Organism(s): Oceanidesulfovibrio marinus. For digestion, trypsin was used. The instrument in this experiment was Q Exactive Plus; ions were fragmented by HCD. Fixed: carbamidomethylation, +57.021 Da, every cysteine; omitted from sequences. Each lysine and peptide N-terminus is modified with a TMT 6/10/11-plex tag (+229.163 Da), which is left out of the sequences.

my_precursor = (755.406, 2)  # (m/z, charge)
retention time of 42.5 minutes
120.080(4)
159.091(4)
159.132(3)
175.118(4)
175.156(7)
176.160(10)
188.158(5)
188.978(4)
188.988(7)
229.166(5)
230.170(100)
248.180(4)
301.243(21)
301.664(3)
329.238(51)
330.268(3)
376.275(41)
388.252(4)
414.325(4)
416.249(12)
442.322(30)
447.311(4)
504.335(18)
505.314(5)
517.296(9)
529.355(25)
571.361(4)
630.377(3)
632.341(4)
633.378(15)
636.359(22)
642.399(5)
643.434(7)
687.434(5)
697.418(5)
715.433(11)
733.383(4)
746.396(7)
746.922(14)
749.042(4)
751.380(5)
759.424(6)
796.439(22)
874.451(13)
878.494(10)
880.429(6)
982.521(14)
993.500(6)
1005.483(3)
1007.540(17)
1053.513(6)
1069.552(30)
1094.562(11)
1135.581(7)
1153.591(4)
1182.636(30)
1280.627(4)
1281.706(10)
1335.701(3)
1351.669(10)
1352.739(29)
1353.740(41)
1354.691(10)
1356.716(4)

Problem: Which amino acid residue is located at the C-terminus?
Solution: Residue: lysine (K).

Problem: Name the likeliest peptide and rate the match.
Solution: WTLEDMEK (99%)

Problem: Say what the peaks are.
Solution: 230.170 = whole tag | 376.275 = y1 | 636.359 = y3 | 874.451 = b5 | 416.249 = b1 | 1094.562 = y7 | 517.296 = b2 | 746.396 = parent-H2O^2 | 759.424 = b4 | 880.429 = y5 | 993.500 = y6 | 751.380 = y4 | 505.314 = y2 | 159.091 = imm(W) | 388.252 = a1 | 733.383 = y4-H2O | 630.377 = b3 | 1005.483 = b6

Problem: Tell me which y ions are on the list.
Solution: y1, y2, y3, y4, y5, y6 and y7.

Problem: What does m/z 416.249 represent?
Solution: The m/z 416.249 peak is b1, meaning the first residue (W), charge 1+.

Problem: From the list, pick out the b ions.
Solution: b1, b2, b3, b4, b5 and b6.